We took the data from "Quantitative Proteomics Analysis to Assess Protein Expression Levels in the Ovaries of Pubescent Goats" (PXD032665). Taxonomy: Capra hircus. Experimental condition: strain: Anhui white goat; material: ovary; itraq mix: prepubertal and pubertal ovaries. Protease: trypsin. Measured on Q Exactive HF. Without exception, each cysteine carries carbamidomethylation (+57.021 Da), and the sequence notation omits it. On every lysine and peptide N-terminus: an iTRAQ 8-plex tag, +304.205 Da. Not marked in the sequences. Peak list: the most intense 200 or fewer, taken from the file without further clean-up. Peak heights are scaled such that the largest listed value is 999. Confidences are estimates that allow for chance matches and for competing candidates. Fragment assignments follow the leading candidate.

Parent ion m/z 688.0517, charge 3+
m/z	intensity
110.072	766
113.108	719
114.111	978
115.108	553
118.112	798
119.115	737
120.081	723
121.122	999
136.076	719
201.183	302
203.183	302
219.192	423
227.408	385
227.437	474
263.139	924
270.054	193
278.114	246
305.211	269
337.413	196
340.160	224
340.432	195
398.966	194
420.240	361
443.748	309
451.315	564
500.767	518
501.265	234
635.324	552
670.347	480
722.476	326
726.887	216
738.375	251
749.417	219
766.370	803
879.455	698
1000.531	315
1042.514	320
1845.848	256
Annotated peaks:
- y1 +K, 451.315
- y4 +SAI, 722.476
- b1 +D, 420.240
- b4 +ASG, 635.324
- b5 +M, 766.370
- b6 +L, 879.455
- b7 +Y, 1042.514
- a5, 738.375
- immonium Y, 136.076
- tag ion, 305.211
- reporter, 113.108
- reporter, 114.111
- reporter, 115.108
- reporter, 118.112
- reporter, 119.115
- reporter, 121.122
What it could be:
* DASGMLYNLASAIK (0.99)
Mods: only the fixed ones
Formula: C77[13C]14H152N22[15N]2O27S
Monoisotopic mass: 2061.1390 Da
Error: -2.8 ppm
Matched intensity: 54%
Backbone bonds with an ion: 7 of 13
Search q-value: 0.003
From protein: Serine/threonine-protein kinase DCLK1 (DCLK1, A0A452FQ44)
Residues: 488-501
Neutral mass: 2061.133 Da
Order taken from the database: A2-G4, N8-A10, S11-I13